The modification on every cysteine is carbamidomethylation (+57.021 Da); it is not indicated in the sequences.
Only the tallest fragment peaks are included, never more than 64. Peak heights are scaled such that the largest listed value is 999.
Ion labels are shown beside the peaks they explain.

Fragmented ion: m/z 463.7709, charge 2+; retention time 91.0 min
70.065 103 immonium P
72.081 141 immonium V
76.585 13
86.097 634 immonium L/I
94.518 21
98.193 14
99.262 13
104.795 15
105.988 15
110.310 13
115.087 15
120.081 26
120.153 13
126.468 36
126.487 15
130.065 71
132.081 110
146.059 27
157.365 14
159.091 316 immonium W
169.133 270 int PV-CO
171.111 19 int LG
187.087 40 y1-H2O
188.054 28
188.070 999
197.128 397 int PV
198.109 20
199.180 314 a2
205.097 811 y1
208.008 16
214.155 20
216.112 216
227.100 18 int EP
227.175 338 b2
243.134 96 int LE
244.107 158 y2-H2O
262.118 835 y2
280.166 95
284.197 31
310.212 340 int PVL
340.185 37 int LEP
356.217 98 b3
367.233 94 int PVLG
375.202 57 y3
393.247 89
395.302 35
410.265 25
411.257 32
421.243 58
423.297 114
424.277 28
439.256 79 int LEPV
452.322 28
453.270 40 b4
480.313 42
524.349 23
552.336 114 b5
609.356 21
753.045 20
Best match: ILEPVLGW (99%)
Calculated mass: 925.5273 Da
Error: -0.1 ppm
Cleavages seen: 6 of 7
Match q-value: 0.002
From protein: Xylosidase/arabinosidase (SMACR_06817, A0A8S8ZLJ4)
Residues: 270-277
Protein's organism: Sordaria macrospora
Specificity: one end was not made by the enzyme
Order not shown by the fragments: none

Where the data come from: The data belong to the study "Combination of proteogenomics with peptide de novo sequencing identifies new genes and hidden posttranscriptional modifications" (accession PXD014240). Sample: Sordaria macrospora. The sample: strain: R19027 (wild type); genotype: wild type; genome: PRJNA391581; material: mycelium; time: 7 days; medium: BMM liquid medium; method: trypsin digestion, pH 8. Proteins were proteolysed with trypsin.